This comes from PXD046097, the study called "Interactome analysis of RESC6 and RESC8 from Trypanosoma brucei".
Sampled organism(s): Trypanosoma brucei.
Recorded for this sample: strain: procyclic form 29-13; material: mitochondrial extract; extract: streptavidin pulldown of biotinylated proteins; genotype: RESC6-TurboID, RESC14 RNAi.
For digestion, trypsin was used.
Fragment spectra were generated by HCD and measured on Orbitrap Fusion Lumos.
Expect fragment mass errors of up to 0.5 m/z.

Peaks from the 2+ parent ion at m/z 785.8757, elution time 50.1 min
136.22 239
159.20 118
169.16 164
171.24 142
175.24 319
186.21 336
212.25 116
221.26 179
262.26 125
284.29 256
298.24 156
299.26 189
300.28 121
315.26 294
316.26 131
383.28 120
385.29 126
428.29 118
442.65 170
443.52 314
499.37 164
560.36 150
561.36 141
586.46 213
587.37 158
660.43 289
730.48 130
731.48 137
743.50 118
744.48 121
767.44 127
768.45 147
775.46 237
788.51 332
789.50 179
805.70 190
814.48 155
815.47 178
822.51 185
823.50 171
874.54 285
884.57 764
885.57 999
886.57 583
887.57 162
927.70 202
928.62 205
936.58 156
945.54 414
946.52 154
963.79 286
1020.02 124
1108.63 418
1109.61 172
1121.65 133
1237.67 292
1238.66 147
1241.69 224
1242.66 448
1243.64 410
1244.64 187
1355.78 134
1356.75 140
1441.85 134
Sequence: YGIEYAVDNELER (99%)
Mods: none
Monoisotopic mass: 1569.7311 Da
Mass error: +3.7 ppm
Intensity explained: 21%
Cleavages seen: 8 of 12
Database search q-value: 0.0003
Protein match: Uncharacterized protein (Tb05.3C6.60, Q582F0)
Taxon: Trypanosoma brucei
Measured neutral mass: 1569.737 Da
Residues whose order the peaks leave open: Y1-G2, N9-E12
Annotated peaks: 175.24 y1, 221.26 b2, 660.43 y5, 768.45 a7, 775.46 y6, 874.54 y7, 945.54 y8, 946.52 y8 M+1, 1108.63 y9, 1109.61 y9 M+1, 1237.67 y10, 1238.66 y10 M+1